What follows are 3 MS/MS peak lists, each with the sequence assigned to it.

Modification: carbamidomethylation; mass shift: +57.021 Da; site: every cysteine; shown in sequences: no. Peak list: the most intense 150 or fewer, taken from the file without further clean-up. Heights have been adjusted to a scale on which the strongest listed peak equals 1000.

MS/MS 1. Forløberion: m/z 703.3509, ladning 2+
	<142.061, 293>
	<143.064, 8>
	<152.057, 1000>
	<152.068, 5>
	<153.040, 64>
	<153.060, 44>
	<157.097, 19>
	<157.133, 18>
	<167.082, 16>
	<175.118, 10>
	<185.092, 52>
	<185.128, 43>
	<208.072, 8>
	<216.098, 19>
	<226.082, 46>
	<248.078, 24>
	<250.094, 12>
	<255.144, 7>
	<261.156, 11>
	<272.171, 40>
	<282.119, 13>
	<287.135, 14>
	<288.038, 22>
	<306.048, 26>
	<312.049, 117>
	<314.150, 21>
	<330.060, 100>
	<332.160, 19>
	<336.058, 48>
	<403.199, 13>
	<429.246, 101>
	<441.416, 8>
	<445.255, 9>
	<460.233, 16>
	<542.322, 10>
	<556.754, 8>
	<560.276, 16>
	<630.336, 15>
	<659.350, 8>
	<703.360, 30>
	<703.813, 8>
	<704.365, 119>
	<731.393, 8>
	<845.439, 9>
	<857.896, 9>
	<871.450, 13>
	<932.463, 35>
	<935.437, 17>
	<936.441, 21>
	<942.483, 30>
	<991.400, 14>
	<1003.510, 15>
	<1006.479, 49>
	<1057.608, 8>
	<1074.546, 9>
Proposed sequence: LASQAGM(ox)TGIGMPR, highly likely, 90%
PTMs: oxidation on M7
Order not fixed by the main ion series: L1-A2, S3-Q4, G6-T8, G9-I10, G11-M12
Fragment ions:
* 1006.48 = y10
* 185.13 = b2
* 272.17 = y2
* 942.48 = y10-CH4SO
* 157.13 = a2
* 935.44 = y9
* 460.23 = y4
* 630.34 = y6
* 175.12 = y1
* 255.14 = y2-NH3
Likely interfering peptide: PSFAASSSELPANK (2+), giving b2 185.09, y2 261.16, b3 332.16, b4 403.20, y4 429.25, y8 845.44, y9 932.46, y10 1003.51, y11 1074.55

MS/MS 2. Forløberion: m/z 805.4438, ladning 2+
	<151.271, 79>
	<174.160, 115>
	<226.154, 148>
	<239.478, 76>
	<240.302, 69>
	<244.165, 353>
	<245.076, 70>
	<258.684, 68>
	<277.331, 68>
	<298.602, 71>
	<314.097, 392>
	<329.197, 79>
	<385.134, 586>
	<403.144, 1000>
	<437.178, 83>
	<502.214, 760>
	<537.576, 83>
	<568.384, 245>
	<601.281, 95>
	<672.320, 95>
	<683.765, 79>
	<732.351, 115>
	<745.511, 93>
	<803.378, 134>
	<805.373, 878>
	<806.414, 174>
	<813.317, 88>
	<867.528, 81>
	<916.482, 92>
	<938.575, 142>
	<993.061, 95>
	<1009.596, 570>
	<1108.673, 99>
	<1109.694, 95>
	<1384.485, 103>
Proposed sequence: (ac)-SDSAVVAAAVEPKVPK, almost certain, 99%
PTMs: acetylation on the N-terminus
Order not fixed by the main ion series: S1-D2, S3-A4, A9-E11, P12-V14, P15-K16
Fragment ions:
* 403.14 = b4
* 502.21 = b5
* 385.13 = b4-H2O
* 1009.60 = y10
* 314.10 = b3-H2O
* 244.17 = y2
* 568.38 = y5
* 226.15 = y2-H2O
* 938.58 = y9
* 1108.67 = y11
* 672.32 = b7
* 601.28 = b6
* 867.53 = y8
* 245.08 = b2

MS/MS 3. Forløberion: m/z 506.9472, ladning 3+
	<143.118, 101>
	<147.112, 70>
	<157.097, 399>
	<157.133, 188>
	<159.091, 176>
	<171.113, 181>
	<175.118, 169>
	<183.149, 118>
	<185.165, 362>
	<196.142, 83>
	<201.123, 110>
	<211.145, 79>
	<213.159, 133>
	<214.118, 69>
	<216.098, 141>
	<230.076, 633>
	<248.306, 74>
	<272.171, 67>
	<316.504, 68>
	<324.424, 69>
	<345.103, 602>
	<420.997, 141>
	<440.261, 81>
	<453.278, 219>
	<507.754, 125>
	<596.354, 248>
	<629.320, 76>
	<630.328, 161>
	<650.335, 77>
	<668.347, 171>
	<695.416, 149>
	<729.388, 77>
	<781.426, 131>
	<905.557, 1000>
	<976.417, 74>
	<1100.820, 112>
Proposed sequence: GVNDDIPLVGVHGVK, highly likely, 90%
PTMs: none
Order not fixed by the main ion series: G1-V2, N3-I6, P7-L8, G10-V11, H12-V14
Fragment ions:
* 905.56 = y9
* 345.10 = NDD internal
* 157.10 = b2
* 596.35 = y6
* 453.28 = y9^2+
* 695.42 = y7
* 440.26 = y4
* 147.11 = y1

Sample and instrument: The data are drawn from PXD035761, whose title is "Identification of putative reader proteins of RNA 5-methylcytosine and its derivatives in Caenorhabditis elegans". The biological material was derived from Caenorhabditis elegans. Digestion: trypsin. Note that the instrument was Q Exactive. Multiply charged fragments may be listed at their singly charged m/z, since the data were charge-deconvoluted.